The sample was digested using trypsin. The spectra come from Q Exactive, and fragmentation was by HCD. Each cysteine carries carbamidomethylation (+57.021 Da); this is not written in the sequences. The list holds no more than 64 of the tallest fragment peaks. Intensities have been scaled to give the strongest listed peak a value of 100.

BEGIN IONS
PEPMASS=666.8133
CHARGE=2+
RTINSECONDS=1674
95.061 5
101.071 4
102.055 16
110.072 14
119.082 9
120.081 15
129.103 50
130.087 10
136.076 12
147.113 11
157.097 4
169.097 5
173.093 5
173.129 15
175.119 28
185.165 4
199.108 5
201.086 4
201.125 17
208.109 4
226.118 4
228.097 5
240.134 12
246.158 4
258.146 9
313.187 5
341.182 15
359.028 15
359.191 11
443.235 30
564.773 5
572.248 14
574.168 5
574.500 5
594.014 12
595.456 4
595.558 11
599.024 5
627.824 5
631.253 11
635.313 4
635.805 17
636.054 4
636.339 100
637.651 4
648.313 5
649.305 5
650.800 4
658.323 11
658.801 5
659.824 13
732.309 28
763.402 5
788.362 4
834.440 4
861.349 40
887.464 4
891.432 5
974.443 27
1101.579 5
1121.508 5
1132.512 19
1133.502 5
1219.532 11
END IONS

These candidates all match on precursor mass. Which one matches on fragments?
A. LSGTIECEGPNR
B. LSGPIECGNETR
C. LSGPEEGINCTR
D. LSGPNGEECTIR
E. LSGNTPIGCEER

A = LSGTIECEGPNR.

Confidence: 99%
Peak labels: 102.055 Imm-E; 173.129 a2; 175.119 y1; 201.125 b2; 240.134 b3-H2O; 258.146 b3; 341.182 b4-H2O; 359.191 b4; 443.235 y4; 732.309 y6; 861.349 y7; 974.443 y8; 1132.512 y10; 1219.532 y11